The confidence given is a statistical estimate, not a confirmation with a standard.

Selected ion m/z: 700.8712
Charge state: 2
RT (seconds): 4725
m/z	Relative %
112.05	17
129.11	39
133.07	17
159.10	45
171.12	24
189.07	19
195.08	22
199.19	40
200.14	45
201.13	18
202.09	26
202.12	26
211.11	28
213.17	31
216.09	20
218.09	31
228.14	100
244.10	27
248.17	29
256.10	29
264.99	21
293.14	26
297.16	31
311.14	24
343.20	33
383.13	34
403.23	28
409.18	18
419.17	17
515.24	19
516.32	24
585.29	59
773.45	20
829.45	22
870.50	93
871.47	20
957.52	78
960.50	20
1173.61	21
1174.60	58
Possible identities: {"LNSESPAWLLDR": 0.99}
Explained intensity: 39%
Cleavages seen: 6 of 11
Explained peaks:
159.10,immonium W
200.14,a2
211.11,b2-NH3
228.14,b2
297.16,b3-H2O
403.23,y3
516.32,y4
773.45,y6
870.50,y7
957.52,y8
1173.61,y10

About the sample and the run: The study catalogues the global proteome of the saprophytic spirochete Leptospira biflexa serovar Patoc strain Patoc 1 (Paris). It compares the proteome with that of pathogenic Leptospira interrogans by orthology analysis. The runs are gel sections of SDS-PAGE lanes of L. biflexa protein samples. Conditions of this sample: organism: Leptospira biflexa; strain: serovar Patoc strain Patoc 1 (Paris); fraction: gel section 9. Protease used: trypsin. The instrument used was Q Exactive.